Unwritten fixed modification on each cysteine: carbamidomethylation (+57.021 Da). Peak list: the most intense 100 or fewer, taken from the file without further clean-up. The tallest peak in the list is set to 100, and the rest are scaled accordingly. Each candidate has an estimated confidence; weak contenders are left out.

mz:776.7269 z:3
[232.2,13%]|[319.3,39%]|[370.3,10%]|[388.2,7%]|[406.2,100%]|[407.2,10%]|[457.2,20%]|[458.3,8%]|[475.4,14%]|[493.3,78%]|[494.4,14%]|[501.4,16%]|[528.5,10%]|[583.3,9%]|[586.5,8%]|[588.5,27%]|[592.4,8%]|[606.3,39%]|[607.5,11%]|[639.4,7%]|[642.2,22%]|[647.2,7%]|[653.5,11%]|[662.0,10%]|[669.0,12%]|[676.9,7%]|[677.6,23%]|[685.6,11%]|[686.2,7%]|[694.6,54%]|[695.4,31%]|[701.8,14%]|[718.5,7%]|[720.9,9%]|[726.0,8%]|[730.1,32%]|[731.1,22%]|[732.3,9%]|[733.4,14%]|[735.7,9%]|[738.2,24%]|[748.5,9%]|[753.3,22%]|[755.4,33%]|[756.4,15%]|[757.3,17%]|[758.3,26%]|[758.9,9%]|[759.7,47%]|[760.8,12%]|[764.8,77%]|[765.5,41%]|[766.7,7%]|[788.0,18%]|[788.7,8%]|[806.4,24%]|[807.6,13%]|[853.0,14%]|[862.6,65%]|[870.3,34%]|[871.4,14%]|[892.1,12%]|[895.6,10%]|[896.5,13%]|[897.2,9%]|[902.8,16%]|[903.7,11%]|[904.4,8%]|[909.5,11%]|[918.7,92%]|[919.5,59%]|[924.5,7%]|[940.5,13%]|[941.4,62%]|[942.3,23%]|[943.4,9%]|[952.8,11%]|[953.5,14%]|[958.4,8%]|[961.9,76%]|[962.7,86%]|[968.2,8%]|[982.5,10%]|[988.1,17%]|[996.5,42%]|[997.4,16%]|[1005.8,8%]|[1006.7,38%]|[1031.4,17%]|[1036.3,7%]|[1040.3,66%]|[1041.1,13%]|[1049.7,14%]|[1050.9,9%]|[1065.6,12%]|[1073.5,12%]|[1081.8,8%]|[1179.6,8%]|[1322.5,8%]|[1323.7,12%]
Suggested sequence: AIDLNDIDAPNGLSIEAISSSGR
Confidence in the match: confident, 99%
Mods: none
Molecular formula: C97H162N28O38
Explained intensity: 47%
Backbone bonds with an ion: 12 of 22
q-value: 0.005
Order taken from the database: A1-L4, N5-I7, P10-L13, E16-A17, G22-R23
Ion assignments: 232.2: y2; 319.3: y3; 388.2: y4-H2O; 406.2: y4; 407.2: y4 isotope; 493.3: y5; 494.4: y5 isotope; 606.3: y6; 607.5: y6 isotope; 662.0: b13++; 694.6: y14++; 730.1: y15++; 755.4: b7; 756.4: b7 isotope; 806.4: y8; 853.0: b17-H2O++; 870.3: b8; 871.4: b8 isotope; 909.5: b18-H2O++; 918.7: b18++; 919.5: y9; 924.5: b9-NH3; 941.4: b9; 942.3: b9 isotope; 958.4: y19++; 961.9: b19++; 996.5: b20-H2O++; 1006.7: y10; 1040.3: b21-H2O++

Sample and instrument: The analysed material came from Amphora coffeiformis. The sample: material: adhesive trail material. Enzymatic digestion was performed using trypsin. Fragments were measured at unit resolution, so match them within 0.5 m/z.